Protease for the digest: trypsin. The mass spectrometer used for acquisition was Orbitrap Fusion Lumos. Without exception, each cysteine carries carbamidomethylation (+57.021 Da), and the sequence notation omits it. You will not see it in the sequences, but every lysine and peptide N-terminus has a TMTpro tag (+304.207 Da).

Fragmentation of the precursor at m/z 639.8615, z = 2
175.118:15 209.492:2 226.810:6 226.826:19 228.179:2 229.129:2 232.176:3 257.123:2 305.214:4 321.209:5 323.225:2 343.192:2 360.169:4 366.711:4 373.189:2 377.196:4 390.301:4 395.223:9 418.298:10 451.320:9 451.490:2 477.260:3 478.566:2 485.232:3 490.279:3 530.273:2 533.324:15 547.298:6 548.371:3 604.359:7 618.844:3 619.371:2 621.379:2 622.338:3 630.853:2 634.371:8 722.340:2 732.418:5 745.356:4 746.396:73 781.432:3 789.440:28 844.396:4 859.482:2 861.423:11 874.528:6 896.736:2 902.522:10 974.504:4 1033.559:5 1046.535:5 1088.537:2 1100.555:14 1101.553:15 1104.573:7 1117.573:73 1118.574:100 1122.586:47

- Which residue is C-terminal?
  Arginine (R).

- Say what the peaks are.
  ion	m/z
y(1)	175.118
y(3)	377.196
y(4)	490.279
y(5)	547.298
y(7)	746.396
y(8)	861.423
b(1)	418.298
b(2)	533.324
b(3)	604.359
b(4)	732.418
b(5)	789.440
b(6)	902.522
b(7)	1033.559
y(2)-NH3	229.129
y(3)-NH3	360.169
y(5)-NH3	530.273
y(8)-NH3	844.396
a(1)	390.301
a(6)	874.528
precursor-H2O^2+	630.853
internal AQG	257.123
internal GIMA	373.189
cleaved tag	305.214

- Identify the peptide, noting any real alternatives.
  LDAQGIMAR, 99%